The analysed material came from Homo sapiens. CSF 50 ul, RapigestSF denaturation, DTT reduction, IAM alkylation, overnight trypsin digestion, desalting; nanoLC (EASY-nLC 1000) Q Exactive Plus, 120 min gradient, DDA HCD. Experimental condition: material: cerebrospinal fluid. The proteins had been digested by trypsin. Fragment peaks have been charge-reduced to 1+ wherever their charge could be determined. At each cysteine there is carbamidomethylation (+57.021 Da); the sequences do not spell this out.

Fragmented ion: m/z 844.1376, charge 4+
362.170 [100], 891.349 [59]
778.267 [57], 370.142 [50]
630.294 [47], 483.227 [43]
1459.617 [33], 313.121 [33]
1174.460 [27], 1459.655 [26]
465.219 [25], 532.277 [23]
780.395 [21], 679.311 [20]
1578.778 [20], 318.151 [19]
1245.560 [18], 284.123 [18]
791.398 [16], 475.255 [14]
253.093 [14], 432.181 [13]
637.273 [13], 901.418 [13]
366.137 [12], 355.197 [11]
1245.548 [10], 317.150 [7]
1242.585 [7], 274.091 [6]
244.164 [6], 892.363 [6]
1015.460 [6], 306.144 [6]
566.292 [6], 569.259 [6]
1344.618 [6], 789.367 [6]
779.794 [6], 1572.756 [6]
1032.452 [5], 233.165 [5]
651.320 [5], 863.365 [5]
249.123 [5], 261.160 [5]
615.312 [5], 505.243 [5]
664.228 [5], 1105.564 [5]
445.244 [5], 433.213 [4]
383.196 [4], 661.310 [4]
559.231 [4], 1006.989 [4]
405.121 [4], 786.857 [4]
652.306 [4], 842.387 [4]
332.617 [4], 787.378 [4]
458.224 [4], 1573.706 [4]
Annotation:
y4	505.243
y5	652.306
y6	789.367
y8	1032.452
y10	1245.560
y11	1344.618
y12	1459.655
y13	1572.756
y15²⁺	901.418
b2	253.093
b5	664.228
b5²⁺	332.617
b6	778.267
b7	891.349
b9²⁺	559.231
b10	1174.460
b11²⁺	637.273
b13	1459.617
b14²⁺	786.857
b18²⁺	1015.460
y5-NH3²⁺	318.151
y14-NH3²⁺	842.387
y17-NH3²⁺	1006.989
int PEG	284.123
int DLTQ	458.224
int PEGVAD	569.259
What it could be:
- DHNCHNLPEGVADLTQIDVNVQDHFWDGK 0.99
Modifications: only the fixed ones; Calculated monoisotopic mass: 3372.5218 Da; Precursor error: -0.2 ppm; Backbone bonds with an ion: 17 of 28; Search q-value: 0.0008; Observed mass: 3372.521 Da; Residues the ladder does not order: D1-H2, N3-H5, P8-E9, A12-D13, T15-Q16, N20-V21, Q22-D23, W26-K29